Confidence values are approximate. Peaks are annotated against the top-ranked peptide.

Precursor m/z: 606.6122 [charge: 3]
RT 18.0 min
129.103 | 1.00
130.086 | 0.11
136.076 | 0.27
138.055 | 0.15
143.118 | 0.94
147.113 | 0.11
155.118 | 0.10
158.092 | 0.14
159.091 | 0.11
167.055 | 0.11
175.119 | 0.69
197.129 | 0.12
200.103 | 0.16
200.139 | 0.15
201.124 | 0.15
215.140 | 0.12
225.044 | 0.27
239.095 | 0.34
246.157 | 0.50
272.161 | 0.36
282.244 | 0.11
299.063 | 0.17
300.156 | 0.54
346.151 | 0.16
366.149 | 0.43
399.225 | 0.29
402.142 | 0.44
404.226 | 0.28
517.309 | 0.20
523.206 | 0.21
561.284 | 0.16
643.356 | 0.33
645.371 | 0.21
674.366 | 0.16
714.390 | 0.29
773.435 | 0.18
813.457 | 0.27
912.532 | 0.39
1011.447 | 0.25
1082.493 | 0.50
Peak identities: 175.119 (y1), 246.157 (y2), 402.142 (b7^2), 272.161 (LAS internal), 404.226 (y4), 645.371 (y6), 523.206 (b9^2), 517.309 (y5), 773.435 (y7), 200.103 (b2), 158.092 (y1-NH3)
Top hit: AQQHANDLEQQLASAR plus a calcium ion in place of two protons (+37.947 Da), site not determined (prob. 90%)
Source protein: Putative Outer membrane protein, OmpA/MotB family (NITMOv2_0198, A0A0K2G6R5)
Protein's organism: Nitrospira moscoviensis
Measured neutral mass: 1816.815 Da

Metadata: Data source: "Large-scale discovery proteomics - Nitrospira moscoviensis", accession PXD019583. The sample was prepared from Nitrospira moscoviensis. The sample: strain: M-1; genome: NZ_CP011801.1; material: cells; medium: NOB mineral salts medium with nitrite; setting: membrane bioreactor, steady state; extract: membrane protein fraction (DDM solubilised). Proteins were proteolysed with trypsin. Measurements were performed with Q Exactive as the instrument.